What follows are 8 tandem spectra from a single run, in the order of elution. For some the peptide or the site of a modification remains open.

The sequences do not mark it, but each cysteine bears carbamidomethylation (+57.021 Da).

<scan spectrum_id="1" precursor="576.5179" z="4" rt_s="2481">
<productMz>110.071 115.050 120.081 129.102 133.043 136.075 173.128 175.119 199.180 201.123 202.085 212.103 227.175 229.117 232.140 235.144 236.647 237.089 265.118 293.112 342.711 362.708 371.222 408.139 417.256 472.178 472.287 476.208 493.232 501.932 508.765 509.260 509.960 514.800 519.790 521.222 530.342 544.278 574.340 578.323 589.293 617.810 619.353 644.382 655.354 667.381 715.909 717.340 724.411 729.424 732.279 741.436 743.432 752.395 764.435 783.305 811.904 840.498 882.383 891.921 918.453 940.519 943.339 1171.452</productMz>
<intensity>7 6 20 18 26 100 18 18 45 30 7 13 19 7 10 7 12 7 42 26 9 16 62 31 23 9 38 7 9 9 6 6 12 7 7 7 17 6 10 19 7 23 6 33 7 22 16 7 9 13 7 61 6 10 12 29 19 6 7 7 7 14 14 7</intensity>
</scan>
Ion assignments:
417.256	y3
530.342	y4
644.382	y5
741.436	y6
371.222	y6++
840.498	y7
509.260	y13+++
811.904	y14++
891.921	y15++
293.112	b2
408.139	b3
521.222	b4
732.279	b12++
115.050	y1-H2O
724.411	y6-NH3
362.708	y6-NH3++
265.118	a2
493.232	a4
201.123	DI-CO internal
212.103	PN internal
229.117	DI internal
110.071	imm H
133.043	imm C(cam)
136.075	imm Y
Best match: YEDICPSTHNMDVPNIKRN
Confidence in the match: high
Calculated monoisotopic mass: 2302.0471 Da
Mass error: -2.0 ppm

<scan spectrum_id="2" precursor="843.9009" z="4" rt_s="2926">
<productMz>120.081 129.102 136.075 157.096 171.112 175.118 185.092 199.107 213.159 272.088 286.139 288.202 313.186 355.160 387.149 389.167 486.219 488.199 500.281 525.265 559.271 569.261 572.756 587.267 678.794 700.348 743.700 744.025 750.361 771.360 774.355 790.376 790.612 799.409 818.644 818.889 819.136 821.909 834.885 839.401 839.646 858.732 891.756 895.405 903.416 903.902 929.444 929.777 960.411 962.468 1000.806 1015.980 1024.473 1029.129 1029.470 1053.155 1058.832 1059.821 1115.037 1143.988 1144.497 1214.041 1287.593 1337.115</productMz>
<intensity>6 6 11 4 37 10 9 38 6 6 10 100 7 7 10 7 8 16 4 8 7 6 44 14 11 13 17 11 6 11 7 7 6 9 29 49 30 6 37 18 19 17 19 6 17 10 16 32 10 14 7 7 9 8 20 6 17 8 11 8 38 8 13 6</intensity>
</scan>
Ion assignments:
288.202	y2
1024.473	y18++
771.360	y20+++
1214.041	y21++
1287.593	y22++
858.732	y22+++
1337.115	y23++
891.756	y23+++
929.444	y24+++
962.468	y25+++
1000.806	y26+++
1058.832	y28+++
818.644	y29++++
199.107	b2
286.139	b3
488.199	b5
587.267	b6
700.348	b7
799.409	b8
1029.129	b28+++
1144.497	y10-NH3
572.756	y10-NH3++
678.794	y12-NH3++
834.885	y15-NH3++
1015.980	y18-NH3++
355.160	b4-H2O
569.261	b6-H2O
171.112	a2
559.271	a6
839.401	p-H2O++++
839.646	p-NH3++++
157.096	PS-CO internal
185.092	PS internal
213.159	VL internal
313.186	PSK internal
387.149	PSSD internal
389.167	SSDV internal
486.219	PSSDV internal
525.265	PSKPD internal
120.081	imm F
136.075	imm Y
818.889	y29++++ M+1
819.136	y29++++ M+2
929.777	y24+++ M+1
1029.470	b28+++ M+1
Best match: TPSSDVLVFDYTKHPSKPDPSGECN[+0.9840]PDLRL
Confidence in the match: fairly high
Calculated monoisotopic mass: 3371.5980 Da
Mass error: -7.0 ppm
Species: Homo sapiens

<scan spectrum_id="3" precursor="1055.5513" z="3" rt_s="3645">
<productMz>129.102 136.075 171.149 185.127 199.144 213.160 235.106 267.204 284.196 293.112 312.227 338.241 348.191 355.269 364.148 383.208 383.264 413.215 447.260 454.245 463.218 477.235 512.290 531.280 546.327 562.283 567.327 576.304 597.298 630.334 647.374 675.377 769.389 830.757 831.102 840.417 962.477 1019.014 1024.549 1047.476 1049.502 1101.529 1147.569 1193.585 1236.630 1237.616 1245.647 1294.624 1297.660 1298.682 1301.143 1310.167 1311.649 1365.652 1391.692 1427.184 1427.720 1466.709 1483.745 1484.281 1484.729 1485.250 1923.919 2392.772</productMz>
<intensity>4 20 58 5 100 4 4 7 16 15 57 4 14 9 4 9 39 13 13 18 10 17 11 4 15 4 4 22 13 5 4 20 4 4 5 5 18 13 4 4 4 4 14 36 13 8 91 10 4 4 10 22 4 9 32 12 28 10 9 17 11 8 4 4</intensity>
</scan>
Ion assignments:
962.477	y18++
1019.014	y19++
1245.647	y23++
1310.167	y24++
1391.692	y25++
1483.745	y27++
199.144	b2
312.227	b3
383.264	b4
546.327	b5
675.377	b6
1193.585	y10-NH3
597.298	y10-NH3++
1236.630	y23-H2O++
171.149	a2
355.269	a4
647.374	a6
185.127	LA internal
213.160	VL internal
235.106	AY internal
284.196	VLA internal
293.112	YE internal
348.191	LAY internal
364.148	AYE internal
383.208	PVW internal
447.260	VLAY internal
454.245	PVWA internal
477.235	LAYE internal
567.327	PVWAI internal
136.075	imm Y
Best match: VVLAYEPVWAIGTGKTATPQ[+0.9840]QAQEVHEKL
Confidence in the match: very low
Alternatives: VVLAYEPVWAIGTGKTATPQQAQ[+0.9840]EVHEKL [very low]; VVLAYEPVWAIGTGKTATPQQ[+0.9840]AQEVHEKL [very low]
Species: Homo sapiens

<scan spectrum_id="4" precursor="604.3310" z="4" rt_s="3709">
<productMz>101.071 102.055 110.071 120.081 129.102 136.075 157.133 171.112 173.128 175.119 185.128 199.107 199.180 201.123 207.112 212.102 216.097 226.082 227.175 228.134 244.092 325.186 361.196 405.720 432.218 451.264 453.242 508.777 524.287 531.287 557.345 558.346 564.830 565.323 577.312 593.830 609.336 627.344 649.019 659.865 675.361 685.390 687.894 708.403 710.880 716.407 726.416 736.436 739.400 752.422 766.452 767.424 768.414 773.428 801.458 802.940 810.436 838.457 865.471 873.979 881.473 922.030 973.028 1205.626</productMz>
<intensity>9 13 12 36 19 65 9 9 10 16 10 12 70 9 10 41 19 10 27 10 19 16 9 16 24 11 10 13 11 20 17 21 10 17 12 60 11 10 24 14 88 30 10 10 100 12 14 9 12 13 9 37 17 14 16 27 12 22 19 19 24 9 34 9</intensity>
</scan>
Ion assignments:
773.428	y7
451.264	y8++
508.777	y9++
565.323	y10++
593.830	y11++
675.361	y12++
710.880	y13++
767.424	y14++
802.940	y15++
838.457	y16++
873.979	y17++
973.028	y19++
649.019	y19+++
227.175	b2
739.400	b7
810.436	b8
881.473	b9
865.471	y17-NH3++
199.180	a2
157.133	AI-CO internal
171.112	GL internal
185.128	AI internal
199.107	PT internal
216.097	NE-CO internal
226.082	NE-H2O internal
228.134	IN internal
244.092	NE internal
102.055	imm E
136.075	imm Y
Best match: IINEPTAAAIAYGLDKKVGAERN
Confidence in the match: high
Calculated monoisotopic mass: 2413.2965 Da
Mass error: -0.7 ppm
Species: Homo sapiens

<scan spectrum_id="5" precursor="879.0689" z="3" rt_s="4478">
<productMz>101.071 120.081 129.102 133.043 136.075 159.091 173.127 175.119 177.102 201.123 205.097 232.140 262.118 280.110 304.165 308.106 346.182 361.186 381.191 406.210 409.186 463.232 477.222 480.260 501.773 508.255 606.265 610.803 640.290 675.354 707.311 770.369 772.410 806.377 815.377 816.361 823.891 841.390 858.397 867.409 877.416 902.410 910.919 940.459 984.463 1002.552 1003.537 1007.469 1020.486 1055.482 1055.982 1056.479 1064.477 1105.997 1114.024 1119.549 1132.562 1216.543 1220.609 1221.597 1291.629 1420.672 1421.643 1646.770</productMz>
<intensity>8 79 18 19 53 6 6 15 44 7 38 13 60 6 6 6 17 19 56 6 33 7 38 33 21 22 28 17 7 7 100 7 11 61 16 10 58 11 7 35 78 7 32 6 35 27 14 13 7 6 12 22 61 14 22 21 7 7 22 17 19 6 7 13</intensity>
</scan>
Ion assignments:
1220.609	y11
823.891	y15++
867.409	y16++
984.463	y18++
1064.477	y19++
1114.024	y20++
205.097	b2
262.118	b3
409.186	b4
508.255	b5
858.397	b16++
815.377	y15-NH3++
902.410	y17-NH3++
1055.482	y19-H2O++
1055.982	y19-NH3++
177.102	a2
381.191	a4
480.260	a5
304.165	GFV internal
120.081	imm F
133.043	imm C(cam)
1056.479	y19-NH3++ M+1
Best match: GFGFVCFSSPEEATKAVTEMN[+0.9840]GRI
Confidence in the match: fairly high
Calculated monoisotopic mass: 2634.2094 Da
Mass error: -9.3 ppm

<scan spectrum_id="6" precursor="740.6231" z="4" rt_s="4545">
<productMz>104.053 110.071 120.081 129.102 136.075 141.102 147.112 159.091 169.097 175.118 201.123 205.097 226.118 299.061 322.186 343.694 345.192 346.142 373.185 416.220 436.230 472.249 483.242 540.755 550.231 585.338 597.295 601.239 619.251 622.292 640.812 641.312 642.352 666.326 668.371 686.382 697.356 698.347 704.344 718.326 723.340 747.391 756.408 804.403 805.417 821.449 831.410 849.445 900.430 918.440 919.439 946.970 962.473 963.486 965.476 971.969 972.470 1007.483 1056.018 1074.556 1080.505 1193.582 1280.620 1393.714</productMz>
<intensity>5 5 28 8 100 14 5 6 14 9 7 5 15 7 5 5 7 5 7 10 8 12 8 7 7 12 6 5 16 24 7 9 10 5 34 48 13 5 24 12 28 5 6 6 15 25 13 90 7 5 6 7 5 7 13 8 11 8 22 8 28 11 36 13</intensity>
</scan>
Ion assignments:
1080.505	y9
540.755	y9++
1280.620	y11
640.812	y11++
1393.714	y12
697.356	y12++
804.403	y14++
971.969	y17++
1007.483	y18++
1056.018	y19++
704.344	y19+++
472.249	b4
585.338	b5
686.382	b6
343.694	b6++
849.445	b7
1074.556	b10
963.486	y17-NH3++
120.081	b2-NH3++
668.371	b6-H2O
416.220	b7-H2O++
831.410	b15-H2O++
821.449	a7
141.102	PA-CO internal
169.097	PA internal
201.123	IS internal
205.097	GF internal
226.118	PAG internal
346.142	MDV internal
373.185	PAGF internal
619.251	PAGFMD internal
104.053	imm M
136.075	imm Y
641.312	y11++ M+1
972.470	y17++ M+1
Best match: VRTDITYPAGFMDVISIDKTGEN[+0.9840]FRL
Confidence in the match: fairly high
Calculated monoisotopic mass: 2958.4797 Da
Mass error: -5.5 ppm
Species: Homo sapiens

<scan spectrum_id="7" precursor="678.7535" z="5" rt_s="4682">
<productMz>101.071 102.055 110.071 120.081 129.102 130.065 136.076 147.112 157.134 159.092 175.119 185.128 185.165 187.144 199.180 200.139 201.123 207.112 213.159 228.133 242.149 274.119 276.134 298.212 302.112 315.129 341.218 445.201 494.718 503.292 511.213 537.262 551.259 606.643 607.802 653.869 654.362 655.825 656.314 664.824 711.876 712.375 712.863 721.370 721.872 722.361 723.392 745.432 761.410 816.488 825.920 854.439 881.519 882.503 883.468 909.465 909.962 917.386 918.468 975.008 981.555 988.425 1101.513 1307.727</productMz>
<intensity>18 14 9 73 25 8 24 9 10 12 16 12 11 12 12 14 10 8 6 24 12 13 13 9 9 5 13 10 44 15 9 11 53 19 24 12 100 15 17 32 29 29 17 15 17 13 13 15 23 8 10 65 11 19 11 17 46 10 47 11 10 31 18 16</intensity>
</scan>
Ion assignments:
882.503	y7
981.555	y8
1307.727	y11
654.362	y11++
711.876	y12++
761.410	y13++
825.920	y14++
854.439	y15++
918.468	y16++
975.008	y17++
917.386	b7
988.425	b8
494.718	b8++
1101.513	b9
551.259	b9++
607.802	b10++
664.824	b11++
721.370	b12++
909.465	y16-H2O++
909.962	y16-NH3++
655.825	b11-H2O++
656.314	b11-NH3++
712.375	b12-H2O++
712.863	b12-NH3++
101.071	a1
157.134	IA-CO internal
185.128	IA internal
200.139	LN-CO internal
201.123	SL internal
228.133	LN internal
242.149	IQ internal
298.212	IAI internal
315.129	QGE internal
102.055	imm E
110.071	imm H
136.076	imm Y
721.872	b12++ M+1
Best match: QTNHCYIAILNIIQGEVDPTQVHKSLQ[+0.9840]RI
Confidence in the match: low
Alternatives: QTNHCYIAILNIIQGEVDPTQ[+0.9840]VHKSLQRI [low]

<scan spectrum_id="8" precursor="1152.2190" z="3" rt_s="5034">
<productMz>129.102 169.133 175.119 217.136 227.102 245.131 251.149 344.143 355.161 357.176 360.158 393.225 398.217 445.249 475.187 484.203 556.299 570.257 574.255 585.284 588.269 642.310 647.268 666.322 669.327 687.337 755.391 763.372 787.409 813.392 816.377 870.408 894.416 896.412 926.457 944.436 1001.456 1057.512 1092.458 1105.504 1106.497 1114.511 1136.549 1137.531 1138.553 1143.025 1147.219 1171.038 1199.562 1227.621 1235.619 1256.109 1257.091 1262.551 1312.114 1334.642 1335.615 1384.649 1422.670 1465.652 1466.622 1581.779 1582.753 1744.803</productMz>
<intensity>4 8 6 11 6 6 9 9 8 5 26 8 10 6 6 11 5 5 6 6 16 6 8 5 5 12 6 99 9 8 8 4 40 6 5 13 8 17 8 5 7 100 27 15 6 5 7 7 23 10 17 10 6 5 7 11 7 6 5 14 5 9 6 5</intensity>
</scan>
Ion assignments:
1001.456	y17++
1114.511	y19++
1171.038	y20++
1199.562	y21++
1256.109	y22++
1384.649	y24++
245.131	b2
360.158	b3
588.269	b5
687.337	b6
816.377	b7
944.436	b8
1057.512	b9
1227.621	b11
1582.753	b14
1105.504	y19-H2O++
570.257	b5-H2O
669.327	b6-H2O
217.136	a2
344.143	DLD internal
357.176	VEQ internal
Best match: LMDLDVEQLGIPEQ[+0.9840]EYSCVVKMPSGEFARI
Confidence in the match: fairly high
Calculated monoisotopic mass: 3453.6506 Da
Mass error: -4.5 ppm
Species: Homo sapiens

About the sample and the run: Sample species: Homo sapiens. The sample: extract: K-GG peptide immunoprecipitation; dose: 10 mg protein input. Fragmented by HCD.